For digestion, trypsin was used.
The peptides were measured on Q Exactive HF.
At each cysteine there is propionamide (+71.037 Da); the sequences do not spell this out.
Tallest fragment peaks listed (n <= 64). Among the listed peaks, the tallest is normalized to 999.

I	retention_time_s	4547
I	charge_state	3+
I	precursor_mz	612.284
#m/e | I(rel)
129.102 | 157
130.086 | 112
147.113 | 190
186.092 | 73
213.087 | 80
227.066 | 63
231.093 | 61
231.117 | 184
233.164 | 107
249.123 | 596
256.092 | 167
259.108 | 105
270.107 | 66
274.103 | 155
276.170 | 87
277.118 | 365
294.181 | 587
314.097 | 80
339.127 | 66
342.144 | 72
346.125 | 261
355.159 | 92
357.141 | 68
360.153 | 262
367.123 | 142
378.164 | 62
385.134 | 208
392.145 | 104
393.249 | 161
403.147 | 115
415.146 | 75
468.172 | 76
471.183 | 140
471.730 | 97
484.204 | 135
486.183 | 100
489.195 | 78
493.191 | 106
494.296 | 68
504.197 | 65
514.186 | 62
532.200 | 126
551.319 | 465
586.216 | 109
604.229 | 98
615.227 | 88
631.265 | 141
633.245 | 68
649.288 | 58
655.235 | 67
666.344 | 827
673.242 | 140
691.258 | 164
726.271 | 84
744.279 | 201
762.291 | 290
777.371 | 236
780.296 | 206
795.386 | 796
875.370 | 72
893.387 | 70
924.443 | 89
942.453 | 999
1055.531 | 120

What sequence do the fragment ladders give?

Precursor neutral mass is 1833.830 Da (m/z 612.284, charge state 3+).

Here is the y series, read from the C-terminus and starting from water plus a proton (19.018):
y1 147.113: +128.095 = K
y2 294.181: +147.068 = F
y3 393.249: +99.068 = V
y4 494.296: +101.047 = T
y5 551.319: +57.023 = G
y6 666.344: +115.025 = D
y7 795.386: +129.042 = E
y8 942.453: +147.067 = F
y9 1055.531: +113.078 = L/I
From: last y ion; to: whole peptide (MH+); difference: 779.31 = unidentified residues

b series, read from the N-terminus, starting from a proton (1.007):
b2 277.118: +276.111 = maybe E + F; order not shown
b3 378.164: +101.046 = T
b 780.296: +402.132 = unidentified residues
b 893.387: +113.091 = L/I

These steps get as far as <276.111>T<402.132>LFEDGTVFK, leaving the gaps open. Each L may be isoleucine.

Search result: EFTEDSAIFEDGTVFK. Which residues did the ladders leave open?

Gap 276.111 -> EF (276.111)
Gap 402.132 -> EDSA (402.139)
Whole peptide: calculated 1833.831 Da, measured 1833.830.

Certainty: 99%
Fragment ions:
y1-H2O	129.102
y1-NH3	130.086
y1	147.113
a2	249.123
int(DSA-H2O)	256.092
b2-H2O	259.108
int(DSA)	274.103
y2-H2O	276.170
b2	277.118
y2	294.181
int(TED)	346.125
b3-H2O	360.153
b3	378.164
int(FED)	392.145
y3	393.249
int(EDSA)	403.147
y8 2+	471.730
b4-H2O	489.195
int(FTED)	493.191
y4	494.296
y5	551.319
b5-H2O	604.229
y6	666.344
b6-H2O	691.258
b7-H2O	762.291
y7-H2O	777.371
b7	780.296
y7	795.386
b8-H2O	875.370
b8	893.387
y8-H2O	924.443
y8	942.453
y9	1055.531